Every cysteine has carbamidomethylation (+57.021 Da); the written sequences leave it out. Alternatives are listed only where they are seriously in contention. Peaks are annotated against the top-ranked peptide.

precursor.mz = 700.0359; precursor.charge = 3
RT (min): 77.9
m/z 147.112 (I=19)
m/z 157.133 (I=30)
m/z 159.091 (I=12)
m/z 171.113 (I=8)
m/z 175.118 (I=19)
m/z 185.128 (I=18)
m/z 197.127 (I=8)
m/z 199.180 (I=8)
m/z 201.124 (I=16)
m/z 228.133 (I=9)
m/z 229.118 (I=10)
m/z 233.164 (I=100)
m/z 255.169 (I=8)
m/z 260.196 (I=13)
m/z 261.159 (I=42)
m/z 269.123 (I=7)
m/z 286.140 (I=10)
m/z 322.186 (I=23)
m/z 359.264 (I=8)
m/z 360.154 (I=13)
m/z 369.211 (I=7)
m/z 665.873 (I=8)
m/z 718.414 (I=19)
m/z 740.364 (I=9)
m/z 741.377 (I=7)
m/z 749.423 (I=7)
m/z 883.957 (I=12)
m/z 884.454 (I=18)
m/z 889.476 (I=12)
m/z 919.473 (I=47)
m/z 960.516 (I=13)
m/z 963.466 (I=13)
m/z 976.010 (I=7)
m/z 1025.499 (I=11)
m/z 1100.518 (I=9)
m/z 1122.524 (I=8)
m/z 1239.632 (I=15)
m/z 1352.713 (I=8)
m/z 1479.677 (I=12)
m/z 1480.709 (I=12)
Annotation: -
What it could be: none found
Observed mass: 2097.086 Da

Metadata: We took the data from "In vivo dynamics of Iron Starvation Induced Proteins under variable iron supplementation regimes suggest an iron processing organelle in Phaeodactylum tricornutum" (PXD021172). Sample species: Phaeodactylum tricornutum. Recorded for this sample: material: cells. Cleavage enzyme: trypsin. Acquisition instrument: Q Exactive Plus.